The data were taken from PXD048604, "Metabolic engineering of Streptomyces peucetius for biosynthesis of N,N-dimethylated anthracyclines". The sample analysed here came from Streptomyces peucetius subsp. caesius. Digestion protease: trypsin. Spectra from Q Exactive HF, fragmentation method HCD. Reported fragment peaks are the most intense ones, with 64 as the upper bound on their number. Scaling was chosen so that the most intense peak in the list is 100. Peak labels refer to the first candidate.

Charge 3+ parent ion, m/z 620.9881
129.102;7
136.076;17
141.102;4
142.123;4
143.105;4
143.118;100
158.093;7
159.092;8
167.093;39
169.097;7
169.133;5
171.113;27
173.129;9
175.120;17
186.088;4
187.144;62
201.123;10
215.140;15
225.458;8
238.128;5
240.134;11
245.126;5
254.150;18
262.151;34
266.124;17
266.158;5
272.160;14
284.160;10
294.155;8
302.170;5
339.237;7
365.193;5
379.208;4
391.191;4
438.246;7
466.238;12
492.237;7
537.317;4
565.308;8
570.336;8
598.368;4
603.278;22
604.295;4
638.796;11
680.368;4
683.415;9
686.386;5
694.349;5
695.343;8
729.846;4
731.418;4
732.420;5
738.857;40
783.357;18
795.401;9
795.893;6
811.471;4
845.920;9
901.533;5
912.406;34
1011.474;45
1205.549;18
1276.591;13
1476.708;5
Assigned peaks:
- 136.076: immonium Y
- 143.118: a2
- 158.093: y1-NH3
- 171.113: b2
- 173.129: int. IS-CO
- 175.120: y1
- 187.144: int. IT-CO
- 201.123: int. IS
- 215.140: int. IT
- 238.128: int. AH[Carbamidomethyl]-CO
- 245.126: y2-NH3
- 254.150: b3-H2O
- 262.151: y2
- 266.124: int. AH[Carbamidomethyl]
- 272.160: b3
- 284.160: int. TIS-H2O
- 294.155: int. H[Carbamidomethyl]V
- 302.170: int. TIS
- 365.193: int. AH[Carbamidomethyl]V
- 379.208: int. IAH[Carbamidomethyl]
- 391.191: y3
- 466.238: int. SIAH[Carbamidomethyl]
- 492.237: y4
- 603.278: y9²⁺
- 638.796: y10²⁺
- 695.343: y11²⁺
- 729.846: y12-H2O²⁺
- 738.857: y12²⁺
- 783.357: y6
- 795.401: y13²⁺
- 845.920: y14²⁺
- 912.406: y7
- 1011.474: y8
- 1205.549: y9
- 1276.591: y10
- 1476.708: y12
First choice: GITISIAH[Carbamidomethyl]VEYQTESR (90%)
Chemical formula: C80H129N23O28 | Monoisotopic mass: 1859.9377 Da | Precursor mass error: +2.5 ppm | Cleavages seen: 13 of 15 | Protein: Elongation factor Tu (tuf, A0ABY6ICY7) | Protein's organism: Streptomyces peucetius | Observed mass: 1859.942 Da